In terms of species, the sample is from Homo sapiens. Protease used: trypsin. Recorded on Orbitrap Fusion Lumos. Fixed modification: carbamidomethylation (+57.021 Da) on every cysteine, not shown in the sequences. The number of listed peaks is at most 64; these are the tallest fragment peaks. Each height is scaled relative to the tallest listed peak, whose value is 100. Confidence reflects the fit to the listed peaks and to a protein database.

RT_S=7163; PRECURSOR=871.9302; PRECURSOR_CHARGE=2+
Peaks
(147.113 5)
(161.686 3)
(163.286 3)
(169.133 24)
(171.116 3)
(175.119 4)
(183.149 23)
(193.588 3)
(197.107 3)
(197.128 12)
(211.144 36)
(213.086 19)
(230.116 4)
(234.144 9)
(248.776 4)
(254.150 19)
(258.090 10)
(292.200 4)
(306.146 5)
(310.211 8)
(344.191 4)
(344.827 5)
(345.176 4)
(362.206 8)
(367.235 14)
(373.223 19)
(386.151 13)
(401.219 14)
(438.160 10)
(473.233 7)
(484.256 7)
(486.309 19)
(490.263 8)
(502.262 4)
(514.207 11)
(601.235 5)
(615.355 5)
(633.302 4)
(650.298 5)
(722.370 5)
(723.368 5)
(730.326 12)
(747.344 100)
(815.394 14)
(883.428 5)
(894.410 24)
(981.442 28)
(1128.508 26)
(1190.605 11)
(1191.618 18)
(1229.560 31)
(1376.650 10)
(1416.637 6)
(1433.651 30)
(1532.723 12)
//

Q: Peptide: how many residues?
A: Its length is 15 residues.

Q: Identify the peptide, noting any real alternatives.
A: LPVGFTFSFPCQQSK (99%)

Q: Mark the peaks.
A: y1 147.113 | PV-CO internal 169.133 | a2 183.149 | PV internal 197.128 | b2 211.144 | y2 234.144 | PVG internal 254.150 | PC internal 258.090 | b3-H2O 292.200 | GFT internal 306.146 | b3 310.211 | y3-H2O 344.191 | y3-NH3 345.176 | y3 362.206 | b4 367.235 | PCQ internal 386.151 | PVGF internal 401.219 | y4-NH3 473.233 | y4 490.263 | PVGFT internal 502.262 | PCQQ internal 514.207 | PCQQS internal 601.235 | b6 615.355 | y5 650.298 | y6-NH3 730.326 | y6 747.344 | y14²⁺ 815.394 | y7 894.410 | y8 981.442 | y9 1128.508 | y10 1229.560 | y11 1376.650 | y12-NH3 1416.637 | y12 1433.651 | y13 1532.723